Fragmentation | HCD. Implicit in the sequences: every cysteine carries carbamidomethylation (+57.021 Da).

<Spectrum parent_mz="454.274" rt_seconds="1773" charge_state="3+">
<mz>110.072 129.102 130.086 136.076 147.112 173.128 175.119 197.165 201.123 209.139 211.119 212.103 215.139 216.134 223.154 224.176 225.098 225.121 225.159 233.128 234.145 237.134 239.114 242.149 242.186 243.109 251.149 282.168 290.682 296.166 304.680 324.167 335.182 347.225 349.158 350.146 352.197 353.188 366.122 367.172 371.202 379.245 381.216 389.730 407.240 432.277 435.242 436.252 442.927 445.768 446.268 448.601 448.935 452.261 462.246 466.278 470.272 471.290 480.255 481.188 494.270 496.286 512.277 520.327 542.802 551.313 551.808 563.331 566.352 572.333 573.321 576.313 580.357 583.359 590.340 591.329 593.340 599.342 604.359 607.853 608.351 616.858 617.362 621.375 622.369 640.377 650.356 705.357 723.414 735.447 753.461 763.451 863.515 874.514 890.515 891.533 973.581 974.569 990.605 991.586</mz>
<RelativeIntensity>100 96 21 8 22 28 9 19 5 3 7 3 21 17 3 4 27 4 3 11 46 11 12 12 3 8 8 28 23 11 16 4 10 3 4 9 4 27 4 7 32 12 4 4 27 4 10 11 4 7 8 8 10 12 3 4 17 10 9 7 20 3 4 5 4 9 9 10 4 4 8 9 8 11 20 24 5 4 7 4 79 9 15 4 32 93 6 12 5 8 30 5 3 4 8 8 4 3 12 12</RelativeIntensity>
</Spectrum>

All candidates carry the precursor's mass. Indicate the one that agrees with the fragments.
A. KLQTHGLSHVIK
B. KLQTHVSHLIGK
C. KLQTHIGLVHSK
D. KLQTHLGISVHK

(C)
The matched b and y ions number 15 for A, 12 for B, 20 for C and 18 for D.

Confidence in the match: 99%
Peak identities: 147.112 (y(1) +K) | 234.145 (y(2) +S) | 371.202 (y(3) +H) | 470.272 (y(4) +V) | 583.359 (y(5) +L) | 640.377 (y(6) +G) | 753.461 (y(7) +I) | 890.515 (y(8) +H) | 445.768 (y(8)(2+)) | 496.286 (y(9)(2+) +T) | 616.858 (y(11)(2+) +LQ) | 242.186 (b(2) +KL) | 471.290 (b(4) +QT) | 608.351 (b(5) +H) | 304.680 (b(5)(2+)) | 389.730 (b(7)(2+) +IG) | 891.533 (b(8) +L) | 446.268 (b(8)(2+)) | 990.605 (b(9) +V) | 607.853 (b(11)(2+) +HS) | 129.102 (y(1)-H2O) | 130.086 (y(1)-NH3) | 216.134 (y(2)-H2O) | 353.188 (y(3)-H2O) | 452.261 (y(4)-H2O) | 622.369 (y(6)-H2O) | 735.447 (y(7)-H2O) | 551.313 (y(10)-H2O(2+)) | 551.808 (y(10)-NH3(2+)) | 224.176 (b(2)-H2O) | 225.159 (b(2)-NH3) | 590.340 (b(5)-H2O) | 591.329 (b(5)-NH3) | 296.166 (b(5)-NH3(2+)) | 381.216 (b(7)-NH3(2+)) | 874.514 (b(8)-NH3) | 973.581 (b(9)-NH3) | 599.342 (b(11)-NH3(2+)) | 580.357 (a(5)) | 448.601 (precursor-NH3(3+)) | 209.139 (internal-VH-CO) | 211.119 (internal-TH-CO) | 223.154 (internal-HI-CO) | 225.098 (internal-HS) | 237.134 (internal-VH) | 239.114 (internal-TH) | 242.149 (internal-LQ) | 251.149 (internal-HI) | 324.167 (internal-VHS) | 349.158 (internal-QTH-H2O) | 352.197 (internal-THI) | 367.172 (internal-QTH) | 407.240 (internal-GLVH) | 480.255 (internal-LQTH) | 110.072 (imm(H)) | 448.935 (precursor-NH3(3+) 13C)